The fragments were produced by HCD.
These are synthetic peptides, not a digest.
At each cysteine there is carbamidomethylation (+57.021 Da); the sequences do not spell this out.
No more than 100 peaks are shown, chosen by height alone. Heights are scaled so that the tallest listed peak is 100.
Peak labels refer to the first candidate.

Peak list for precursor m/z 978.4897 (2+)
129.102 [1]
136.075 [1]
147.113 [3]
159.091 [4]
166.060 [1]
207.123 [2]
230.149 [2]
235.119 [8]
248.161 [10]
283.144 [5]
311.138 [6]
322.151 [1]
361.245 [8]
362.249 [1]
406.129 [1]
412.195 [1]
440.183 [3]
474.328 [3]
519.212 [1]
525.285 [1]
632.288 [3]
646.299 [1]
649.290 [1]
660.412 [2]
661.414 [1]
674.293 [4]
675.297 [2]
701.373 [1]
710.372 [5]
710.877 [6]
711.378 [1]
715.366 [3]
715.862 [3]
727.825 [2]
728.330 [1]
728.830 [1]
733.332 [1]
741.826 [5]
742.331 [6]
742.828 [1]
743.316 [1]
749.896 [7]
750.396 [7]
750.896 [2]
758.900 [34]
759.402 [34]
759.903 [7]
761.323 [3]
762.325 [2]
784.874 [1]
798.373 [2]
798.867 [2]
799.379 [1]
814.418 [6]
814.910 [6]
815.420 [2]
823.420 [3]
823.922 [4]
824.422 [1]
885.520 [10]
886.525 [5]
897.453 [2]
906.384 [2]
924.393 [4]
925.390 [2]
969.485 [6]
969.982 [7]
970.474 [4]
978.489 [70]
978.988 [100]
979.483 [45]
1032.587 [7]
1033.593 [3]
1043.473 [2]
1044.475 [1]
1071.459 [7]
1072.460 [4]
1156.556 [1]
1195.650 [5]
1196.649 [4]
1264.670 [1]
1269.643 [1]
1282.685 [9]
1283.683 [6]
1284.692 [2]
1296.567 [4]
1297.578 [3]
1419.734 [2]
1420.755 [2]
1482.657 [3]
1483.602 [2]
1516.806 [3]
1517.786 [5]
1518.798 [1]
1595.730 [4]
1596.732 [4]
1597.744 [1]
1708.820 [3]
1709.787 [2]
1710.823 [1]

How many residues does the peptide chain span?
15 amino acid residues.

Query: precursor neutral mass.
It comes to 1954.965 Da, via (m/z − 1.00728) × 2.

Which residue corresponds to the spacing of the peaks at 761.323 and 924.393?
Delta = 163.070; match: tyrosine (Y) (residue mass 163.063).

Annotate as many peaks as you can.
978.988 (parent^2 iso1) | 978.489 (parent^2) | 979.483 (parent^2 iso2) | 758.900 (y12^2) | 759.402 (y12^2 iso1) | 248.161 (y2) | 885.520 (y7) | 1282.685 (y10) | 361.245 (y3) | 235.119 (internal PH) | 969.982 (parent-NH3^2) | 750.396 (y12-NH3^2) | 759.903 (y12^2 iso2) | 1071.459 (b8) | 1032.587 (y8) | 749.896 (y12-H2O^2) | 1283.683 (y10 iso1) | 814.418 (y13-H2O^2) | 311.138 (b2) | 969.485 (parent-H2O^2) | 710.877 (y11^2 iso1) | 742.331 (b11^2 iso1) | 283.144 (a2) | 710.372 (y11^2) | 1195.650 (y9) | 741.826 (b11^2) | 886.525 (y7 iso1) | 159.091 (imm W) | 1196.649 (y9 iso1) | 1595.730 (b12) | 674.293 (b5) | 823.922 (y13^2 iso1) | 1072.460 (b8 iso1) | 1596.732 (b12 iso1) | 924.393 (b7) | 1296.567 (b10) | 1297.578 (b10 iso1) | 474.328 (y4) | 1516.806 (y12) | 823.420 (y13^2) | 1033.593 (y8 iso1) | 761.323 (b6) | 440.183 (b3) | 1708.820 (b13) | 1482.657 (b11) | 147.113 (y1) | 798.373 (b12^2) | 925.390 (b7 iso1) | 906.384 (b7-H2O) | 1419.734 (y11) | 798.867 (b12^2 iso1) | 750.896 (y12-NH3^2 iso1) | 660.412 (y5) | 207.123 (internal PH-CO) | 675.297 (b5 iso1) | 230.149 (y2-H2O) | 762.325 (b6 iso1) | 1284.692 (y10 iso2) | 129.102 (y1-H2O) | 322.151 (internal PHS) | 701.373 (y11-H2O^2) | 412.195 (internal PQW) | 742.828 (b11^2 iso2) | 743.316 (b6-H2O) | 1264.670 (y10-H2O) | 824.422 (y13^2 iso2) | 362.249 (y3 iso1) | 733.332 (a6) | 646.299 (a5) | 711.378 (y11^2 iso2) | 136.075 (imm Y) | 1597.744 (b12 iso2) | 661.414 (y5 iso1) | 525.285 (internal PQWI)

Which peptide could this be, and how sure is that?
YFEPHSYFPQWIITK
Estimated confidence: confident, 99%